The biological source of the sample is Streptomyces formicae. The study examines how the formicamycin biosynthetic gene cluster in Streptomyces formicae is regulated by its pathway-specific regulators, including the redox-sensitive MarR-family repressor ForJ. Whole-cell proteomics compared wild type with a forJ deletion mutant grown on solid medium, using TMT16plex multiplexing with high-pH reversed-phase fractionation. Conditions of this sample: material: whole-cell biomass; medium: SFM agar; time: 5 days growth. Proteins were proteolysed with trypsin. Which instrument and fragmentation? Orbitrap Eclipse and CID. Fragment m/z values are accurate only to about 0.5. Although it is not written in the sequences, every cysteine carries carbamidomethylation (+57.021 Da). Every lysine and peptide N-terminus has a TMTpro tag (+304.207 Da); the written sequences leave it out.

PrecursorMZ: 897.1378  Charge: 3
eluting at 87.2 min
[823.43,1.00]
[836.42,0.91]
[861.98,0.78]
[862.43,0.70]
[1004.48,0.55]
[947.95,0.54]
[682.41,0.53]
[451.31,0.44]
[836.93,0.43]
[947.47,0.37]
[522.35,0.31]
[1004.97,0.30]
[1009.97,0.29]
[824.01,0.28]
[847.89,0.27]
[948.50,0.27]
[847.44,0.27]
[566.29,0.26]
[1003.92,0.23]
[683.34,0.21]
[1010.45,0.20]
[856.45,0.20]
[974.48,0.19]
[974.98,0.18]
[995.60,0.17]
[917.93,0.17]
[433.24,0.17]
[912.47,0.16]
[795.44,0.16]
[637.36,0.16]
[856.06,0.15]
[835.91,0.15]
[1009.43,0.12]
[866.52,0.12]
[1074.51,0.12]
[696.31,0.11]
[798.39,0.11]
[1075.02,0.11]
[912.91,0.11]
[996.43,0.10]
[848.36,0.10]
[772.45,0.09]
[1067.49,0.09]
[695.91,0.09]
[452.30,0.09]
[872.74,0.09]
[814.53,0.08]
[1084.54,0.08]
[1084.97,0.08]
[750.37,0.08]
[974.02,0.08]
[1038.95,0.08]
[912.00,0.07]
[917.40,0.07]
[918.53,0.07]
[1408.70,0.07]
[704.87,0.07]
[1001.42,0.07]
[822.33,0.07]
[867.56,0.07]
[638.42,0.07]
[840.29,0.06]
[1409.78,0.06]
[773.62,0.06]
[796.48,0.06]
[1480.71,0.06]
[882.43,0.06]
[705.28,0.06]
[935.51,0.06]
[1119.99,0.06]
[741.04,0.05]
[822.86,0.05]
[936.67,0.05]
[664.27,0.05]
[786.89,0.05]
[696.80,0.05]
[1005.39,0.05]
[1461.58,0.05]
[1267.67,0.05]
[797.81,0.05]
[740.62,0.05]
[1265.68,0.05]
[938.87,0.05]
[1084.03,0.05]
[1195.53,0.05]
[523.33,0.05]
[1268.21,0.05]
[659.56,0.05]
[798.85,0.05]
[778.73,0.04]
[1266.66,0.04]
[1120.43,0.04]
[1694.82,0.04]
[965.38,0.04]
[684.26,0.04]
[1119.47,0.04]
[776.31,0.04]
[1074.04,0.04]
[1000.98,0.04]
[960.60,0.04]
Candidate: QPEIYGSDTLADVEALCAK at M+1 [65%]
Neutral mass: 2688.392 Da (M+1 peak)
Peak identities: {"b1": 433.24, "y1": 451.31, "y1 13C": 452.30, "y2": 522.35, "y2 13C": 523.33, "b3": 659.56, "y3": 682.41, "y3 13C": 683.34, "b10-H2O 2+": 695.91, "b10 2+": 704.87, "b11 2+": 740.62, "b4": 772.45, "b4 13C": 773.62, "y4": 795.44, "y4 13C": 796.48, "b12 2+": 798.39, "b13 2+": 847.89, "y5": 866.52, "y5 13C": 867.56, "b14 2+": 912.00, "b5": 935.51, "b15 2+": 947.95, "b6-H2O": 974.48, "y6": 995.60, "y6 13C": 996.43, "b16 2+": 1004.48, "b17-H2O 2+": 1075.02, "b17 2+": 1084.03, "b10": 1408.70, "b10 13C": 1409.78}